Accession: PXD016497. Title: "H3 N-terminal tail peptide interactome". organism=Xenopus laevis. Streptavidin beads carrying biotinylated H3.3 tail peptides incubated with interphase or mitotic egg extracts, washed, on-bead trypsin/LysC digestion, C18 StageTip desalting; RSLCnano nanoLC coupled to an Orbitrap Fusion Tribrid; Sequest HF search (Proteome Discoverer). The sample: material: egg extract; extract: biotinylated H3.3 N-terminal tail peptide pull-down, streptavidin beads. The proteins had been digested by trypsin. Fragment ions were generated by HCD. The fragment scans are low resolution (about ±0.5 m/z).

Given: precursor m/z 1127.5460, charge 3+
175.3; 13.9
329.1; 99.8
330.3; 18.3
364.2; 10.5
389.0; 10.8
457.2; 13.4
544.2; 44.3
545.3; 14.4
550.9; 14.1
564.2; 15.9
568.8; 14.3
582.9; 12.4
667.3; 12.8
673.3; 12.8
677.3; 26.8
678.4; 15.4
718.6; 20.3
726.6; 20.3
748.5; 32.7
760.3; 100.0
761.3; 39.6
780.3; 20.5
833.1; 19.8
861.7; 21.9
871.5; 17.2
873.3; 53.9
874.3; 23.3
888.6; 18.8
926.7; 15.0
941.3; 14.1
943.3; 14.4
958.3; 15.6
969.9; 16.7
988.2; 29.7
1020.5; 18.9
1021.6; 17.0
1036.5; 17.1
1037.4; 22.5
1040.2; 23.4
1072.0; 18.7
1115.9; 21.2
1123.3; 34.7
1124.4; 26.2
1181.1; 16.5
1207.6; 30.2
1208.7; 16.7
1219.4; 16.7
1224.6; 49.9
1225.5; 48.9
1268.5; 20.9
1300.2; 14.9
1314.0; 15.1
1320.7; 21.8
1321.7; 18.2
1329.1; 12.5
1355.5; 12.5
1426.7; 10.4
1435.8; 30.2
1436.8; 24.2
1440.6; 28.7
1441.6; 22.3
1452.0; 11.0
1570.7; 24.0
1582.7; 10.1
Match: VLHTLLASGEDALDFTQESETSYISESGAPGR 99%
Elemental formula: C145H226N38O55
Monoisotopic mass: 3379.6056 Da
Precursor error: +3.1 ppm
Intensity explained: 54%
Bond coverage: 16 of 31
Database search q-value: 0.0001
From protein: Nuclear pore complex protein Nup93 (nup93, Q7ZX96)
Organism: Xenopus laevis
Order not fixed by the main ion series: V1-L5, L6-A7, S8-D11, T16-E18, S19-E20, T21-S22, G28-A29, P30-R32
Annotated peaks:
- y3, 329.1
- y5, 457.2
- y6, 544.2
- y6 M+1, 545.3
- b5, 564.2
- b11++, 568.8
- y7, 673.3
- y13++ or b6, 677.3
- b14++, 718.6
- b7, 748.5
- y8, 760.3
- y8 M+1, 761.3
- y9, 873.3
- y9 M+1, 874.3
- y10, 1036.5
- y21++ or y11, 1123.3
- b12, 1207.6
- b12 M+1, 1208.7
- y12, 1224.6
- b13, 1320.7
- b13 M+1, 1321.7
- b14, 1435.8
- b14 M+1, 1436.8
- y14, 1440.6
- y14 M+1, 1441.6
- b15, 1582.7